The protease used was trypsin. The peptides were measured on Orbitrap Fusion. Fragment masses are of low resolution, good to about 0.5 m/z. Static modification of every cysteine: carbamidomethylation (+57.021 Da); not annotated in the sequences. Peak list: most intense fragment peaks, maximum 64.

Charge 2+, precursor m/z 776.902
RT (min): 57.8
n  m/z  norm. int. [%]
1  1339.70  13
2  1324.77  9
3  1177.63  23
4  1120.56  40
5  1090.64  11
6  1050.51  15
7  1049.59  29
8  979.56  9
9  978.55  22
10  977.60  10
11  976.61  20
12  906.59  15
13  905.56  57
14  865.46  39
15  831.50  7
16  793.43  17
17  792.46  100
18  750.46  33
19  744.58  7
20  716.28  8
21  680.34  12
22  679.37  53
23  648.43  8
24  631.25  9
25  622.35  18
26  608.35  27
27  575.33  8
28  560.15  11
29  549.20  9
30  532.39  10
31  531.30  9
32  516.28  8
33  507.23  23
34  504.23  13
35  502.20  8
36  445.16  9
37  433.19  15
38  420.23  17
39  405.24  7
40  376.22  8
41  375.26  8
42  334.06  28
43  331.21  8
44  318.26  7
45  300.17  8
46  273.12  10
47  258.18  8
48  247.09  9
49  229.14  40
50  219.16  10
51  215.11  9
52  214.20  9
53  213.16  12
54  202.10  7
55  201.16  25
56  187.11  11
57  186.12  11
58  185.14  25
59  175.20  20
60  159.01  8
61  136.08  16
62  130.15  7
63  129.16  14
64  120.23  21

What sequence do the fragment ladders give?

Precursor (2+) at m/z 776.902: neutral mass 1551.789 Da.

With water plus a proton (19.018) as the starting point, the y ladder from the C-terminus reads:
y1 175.20: +156.18 = R
y ion 507.23: +332.03 = an unread stretch
y ion 608.35: +101.12 = T
y ion 679.37: +71.02 = A
y ion 792.46: +113.09 = L/I
y ion 905.56: +113.10 = L/I
y ion 976.61: +71.05 = A
y ion 1090.64: +114.03 = N
y ion 1177.63: +86.99 = S
y ion 1324.77: +147.14 = F
Last y ion to MH+: 228.03 = a gap, perhaps D + L/I, or E + V, or M + P, or N + N

b ions: N-terminus first, starting mass one proton (1.007):
b2 229.14: +228.13 = a gap, perhaps D + L/I, or E + V, or M + P, or N + N
b3 376.22: +147.08 = F
b ion 648.43: +272.21 = an unread stretch

Together the steps give <228.13>FSNALLAT<332.03>R, with each open stretch written as its mass. L = Leu or Ile.

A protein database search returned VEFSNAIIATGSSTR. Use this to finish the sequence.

VE weighs 228.111, for the gap of 228.13.
GSST weighs 332.133, for the gap of 332.03.
Whole peptide: calculated 1551.789 Da, measured 1551.789.

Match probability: 0.99
Labelled peaks: [(120.23, "immonium F"), (175.20, "y1"), (201.16, "a2"), (229.14, "b2"), (258.18, "y2-H2O"), (331.21, "y7-H2O^2"), (376.22, "b3"), (433.19, "y4-NH3"), (445.16, "b4-H2O"), (507.23, "y5"), (608.35, "y6"), (631.25, "b6-NH3"), (648.43, "b6"), (679.37, "y7"), (680.34, "y7 isotope"), (744.58, "b7-NH3"), (792.46, "y8"), (793.43, "y8 isotope"), (905.56, "y9"), (906.59, "y9 isotope"), (976.61, "y10"), (977.60, "y10 isotope"), (1090.64, "y11"), (1177.63, "y12"), (1324.77, "y13")]